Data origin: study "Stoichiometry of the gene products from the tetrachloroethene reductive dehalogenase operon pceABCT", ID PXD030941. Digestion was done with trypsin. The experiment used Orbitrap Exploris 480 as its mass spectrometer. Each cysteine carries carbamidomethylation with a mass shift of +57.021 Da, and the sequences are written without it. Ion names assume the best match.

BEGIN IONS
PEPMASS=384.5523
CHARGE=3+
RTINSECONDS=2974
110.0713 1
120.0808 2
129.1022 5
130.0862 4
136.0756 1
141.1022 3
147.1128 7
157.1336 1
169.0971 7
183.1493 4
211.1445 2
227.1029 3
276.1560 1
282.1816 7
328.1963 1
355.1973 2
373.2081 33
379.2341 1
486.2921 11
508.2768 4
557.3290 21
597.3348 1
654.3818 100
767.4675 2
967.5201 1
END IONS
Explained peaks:
- y1 +K, 147.1128
- y5, 597.3348
- y9, 967.5201
- y1-H2O, 129.1022
- y1-NH3, 130.0862
- a2, 157.1336
- immonium H, 110.0713
Plausible peptides:
1. LAADALHEAIK	80%
2. something else	20%
Measured neutral mass: 1150.635 Da